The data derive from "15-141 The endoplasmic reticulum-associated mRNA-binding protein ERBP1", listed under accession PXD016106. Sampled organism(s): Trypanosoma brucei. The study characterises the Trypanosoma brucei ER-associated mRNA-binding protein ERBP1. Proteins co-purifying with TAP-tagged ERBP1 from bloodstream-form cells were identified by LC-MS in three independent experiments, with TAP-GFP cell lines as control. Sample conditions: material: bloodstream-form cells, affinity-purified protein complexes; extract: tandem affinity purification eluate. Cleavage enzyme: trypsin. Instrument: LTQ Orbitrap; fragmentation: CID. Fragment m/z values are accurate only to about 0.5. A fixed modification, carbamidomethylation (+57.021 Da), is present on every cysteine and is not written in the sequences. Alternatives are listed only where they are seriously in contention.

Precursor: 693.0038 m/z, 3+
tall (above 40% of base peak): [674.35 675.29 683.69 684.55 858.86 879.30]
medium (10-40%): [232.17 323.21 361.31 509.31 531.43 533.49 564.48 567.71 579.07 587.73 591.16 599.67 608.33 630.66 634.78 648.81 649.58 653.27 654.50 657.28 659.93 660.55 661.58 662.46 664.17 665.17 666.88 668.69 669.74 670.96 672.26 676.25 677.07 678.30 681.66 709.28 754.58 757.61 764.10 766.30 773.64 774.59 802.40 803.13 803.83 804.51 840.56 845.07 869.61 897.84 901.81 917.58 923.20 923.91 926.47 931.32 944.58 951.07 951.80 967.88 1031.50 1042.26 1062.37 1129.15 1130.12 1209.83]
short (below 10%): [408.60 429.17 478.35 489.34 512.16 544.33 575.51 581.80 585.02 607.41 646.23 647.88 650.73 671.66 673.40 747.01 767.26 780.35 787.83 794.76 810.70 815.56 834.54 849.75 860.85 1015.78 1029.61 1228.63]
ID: QIM(+15.99)TYLLYEM(+15.99)VEGLEGR 0.90
Mods: oxidation on M3 and oxidation on M10
Theoretical neutral mass: 2075.9908 Da
Mass error: -0.6 ppm
Explained intensity: 18%
Cleavages seen: 9 of 16
Fragment assignments: 232.17 (y2) | 361.31 (y3 or a3) | 531.43 (y5) | 599.67 (y10^2) | 653.27 (b5) | 659.93 (b10^2) | 766.30 (b6) | 767.26 (b6 isotope) | 802.40 (b13^2) | 845.07 (y14^2) | 858.86 (b14^2) | 879.30 (b7) | 923.20 (b15^2)